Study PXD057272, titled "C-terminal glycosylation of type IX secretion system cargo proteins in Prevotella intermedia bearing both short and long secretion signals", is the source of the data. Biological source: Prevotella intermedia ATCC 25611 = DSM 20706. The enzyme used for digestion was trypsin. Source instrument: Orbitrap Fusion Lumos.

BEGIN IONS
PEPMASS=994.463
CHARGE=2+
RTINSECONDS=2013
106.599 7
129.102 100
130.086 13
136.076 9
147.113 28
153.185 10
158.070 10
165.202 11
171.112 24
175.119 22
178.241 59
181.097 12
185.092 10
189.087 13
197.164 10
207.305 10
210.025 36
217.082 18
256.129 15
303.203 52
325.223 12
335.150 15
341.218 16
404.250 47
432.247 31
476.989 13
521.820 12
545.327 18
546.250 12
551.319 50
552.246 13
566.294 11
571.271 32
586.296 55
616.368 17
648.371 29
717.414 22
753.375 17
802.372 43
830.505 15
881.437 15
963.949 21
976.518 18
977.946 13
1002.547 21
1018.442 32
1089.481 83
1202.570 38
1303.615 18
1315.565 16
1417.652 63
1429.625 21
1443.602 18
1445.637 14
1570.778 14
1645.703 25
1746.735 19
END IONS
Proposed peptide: SDPTGINTIATDSEPANER [90%]
Modified residues: none | Formula: C80H130N24O35 | Share of listed intensity explained: 30% | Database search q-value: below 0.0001 | Order not fixed by the main ion series: S1-I6, T11-D12, S13-E14, P15-E18
Peak identities:
175.12: y1 +R
586.30: y5
802.37: y7 +SE
1018.44: y9 +TD
1089.48: y10 +A
1202.57: y11 +I
1303.62: y12 +T
1417.65: y13 +N
571.27: b6
881.44: b9-H2O
256.13: PTG internal